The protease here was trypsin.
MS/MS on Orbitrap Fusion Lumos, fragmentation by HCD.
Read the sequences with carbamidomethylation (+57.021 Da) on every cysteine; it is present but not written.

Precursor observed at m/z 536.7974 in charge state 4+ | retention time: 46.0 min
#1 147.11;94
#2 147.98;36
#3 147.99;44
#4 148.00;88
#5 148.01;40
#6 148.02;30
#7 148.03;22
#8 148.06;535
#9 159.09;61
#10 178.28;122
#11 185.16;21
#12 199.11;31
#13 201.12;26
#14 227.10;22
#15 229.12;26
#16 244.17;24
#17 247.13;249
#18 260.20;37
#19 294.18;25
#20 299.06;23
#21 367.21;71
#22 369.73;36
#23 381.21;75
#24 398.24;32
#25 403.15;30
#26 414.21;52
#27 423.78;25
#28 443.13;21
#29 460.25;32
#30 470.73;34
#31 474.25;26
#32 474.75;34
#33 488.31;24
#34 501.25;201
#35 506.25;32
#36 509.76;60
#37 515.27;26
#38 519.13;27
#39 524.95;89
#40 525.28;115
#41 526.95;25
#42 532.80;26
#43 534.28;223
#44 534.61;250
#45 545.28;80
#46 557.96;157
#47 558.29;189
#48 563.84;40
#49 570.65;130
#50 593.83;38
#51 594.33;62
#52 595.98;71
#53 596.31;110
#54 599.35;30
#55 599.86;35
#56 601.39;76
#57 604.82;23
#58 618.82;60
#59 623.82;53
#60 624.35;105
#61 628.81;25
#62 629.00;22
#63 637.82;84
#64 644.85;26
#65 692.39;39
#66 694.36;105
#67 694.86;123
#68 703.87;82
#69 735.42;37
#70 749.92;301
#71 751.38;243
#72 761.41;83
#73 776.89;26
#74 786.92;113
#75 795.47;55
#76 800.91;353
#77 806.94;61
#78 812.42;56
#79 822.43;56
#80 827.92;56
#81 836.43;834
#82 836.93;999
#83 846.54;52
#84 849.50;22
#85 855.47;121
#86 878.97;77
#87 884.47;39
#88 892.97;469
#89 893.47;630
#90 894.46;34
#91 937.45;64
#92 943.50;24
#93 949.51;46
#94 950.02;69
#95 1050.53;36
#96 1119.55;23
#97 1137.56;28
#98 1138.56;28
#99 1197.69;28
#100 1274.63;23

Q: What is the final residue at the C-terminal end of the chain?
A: Residue: lysine (K).

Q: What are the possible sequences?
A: ERQPLHWAAFLGHLEVLK
Reliability: 99%
Runners-up: nothing close

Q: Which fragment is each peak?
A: y1 +K (147.11) | y2 +L (260.20) | y4 +EV (488.31) | y5 +L (601.39) | y6^2 +H (369.73) | y7 +G (795.47) | y7^2 (398.24) | y10^2 +AFL (563.84) | y11 +A (1197.69) | y11^2 (599.35) | y12^2 +W (692.39) | b3 +ERQ (414.21) | b5 +PL (624.35) | b6 +H (761.41) | b6^2 (381.21) | b7^2 +W (474.25) | b8^2 +A (509.76) | b9^2 +A (545.28) | b10^2 +F (618.82) | b12^2 +LG (703.87) | b13^3 +H (515.27) | b15^3 +LE (595.98) | b16^3 +V (629.00) | b4-18^2 (247.13) | b8-17^2 (501.25) | b12-18^2 (694.86) | b15-18^2 (884.47) | Imm-W (159.09) | b15^3 13C (596.31) | y11^2 13C (599.86)

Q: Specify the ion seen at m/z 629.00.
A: At m/z 629.00 the ion is b16^3, which denotes the first 16 residues (ERQPLHWAAFLGHLEV), charge 3+.

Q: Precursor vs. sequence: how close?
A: The theoretical m/z is 536.7995, which gives an error of -4.0 ppm.